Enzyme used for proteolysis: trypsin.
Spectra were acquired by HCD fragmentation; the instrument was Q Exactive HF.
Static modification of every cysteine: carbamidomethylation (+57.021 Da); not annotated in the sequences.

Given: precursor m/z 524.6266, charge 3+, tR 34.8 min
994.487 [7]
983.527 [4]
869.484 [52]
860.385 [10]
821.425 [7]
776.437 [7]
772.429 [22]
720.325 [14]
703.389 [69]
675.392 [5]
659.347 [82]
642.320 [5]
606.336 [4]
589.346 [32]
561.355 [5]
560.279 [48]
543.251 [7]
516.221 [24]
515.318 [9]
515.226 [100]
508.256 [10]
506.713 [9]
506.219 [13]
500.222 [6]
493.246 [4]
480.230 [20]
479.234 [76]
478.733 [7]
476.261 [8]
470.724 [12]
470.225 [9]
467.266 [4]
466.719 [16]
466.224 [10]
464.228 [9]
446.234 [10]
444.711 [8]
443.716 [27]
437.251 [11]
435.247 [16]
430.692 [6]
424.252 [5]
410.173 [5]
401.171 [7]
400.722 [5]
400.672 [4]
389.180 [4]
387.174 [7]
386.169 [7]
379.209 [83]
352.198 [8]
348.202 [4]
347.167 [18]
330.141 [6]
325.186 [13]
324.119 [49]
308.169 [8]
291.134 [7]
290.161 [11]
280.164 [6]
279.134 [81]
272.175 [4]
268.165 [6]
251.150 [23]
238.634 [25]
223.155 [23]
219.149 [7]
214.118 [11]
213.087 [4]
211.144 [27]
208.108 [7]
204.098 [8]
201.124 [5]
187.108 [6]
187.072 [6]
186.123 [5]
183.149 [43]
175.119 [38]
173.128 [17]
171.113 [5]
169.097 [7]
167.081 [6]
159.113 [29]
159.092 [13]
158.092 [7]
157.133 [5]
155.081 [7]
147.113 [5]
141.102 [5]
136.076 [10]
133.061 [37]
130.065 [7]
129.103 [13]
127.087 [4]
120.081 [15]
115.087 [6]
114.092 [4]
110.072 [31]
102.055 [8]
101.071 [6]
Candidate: HIGAPLNPIVNVGDR
Assignment confidence: 0.99
Modified residues: none
Precursor error: -0.0 ppm
Intensity explained: 41%
Bonds covered: 12 of 14
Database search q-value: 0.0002
Measured neutral mass: 1570.858 Da
Specificity: one end was not made by the enzyme
Explained peaks:
110.072: H immonium
158.092: y1-NH3
175.119: y1
223.155: a2
238.634: b5^2+
251.150: b2
290.161: b3-H2O
308.169: b3
325.186: internal PLN
330.141: y3-NH3
347.167: y3
352.198: b7^2+
379.209: b4
386.169: internal NVGD
400.722: b8^2+
424.252: internal NPIV
435.247: y8^2+
446.234: y4
476.261: b5
543.251: y5-NH3
560.279: y5
589.346: b6
642.320: y6-NH3
659.347: y6
675.392: a7
703.389: b7
772.429: y7
869.484: y8
983.527: y9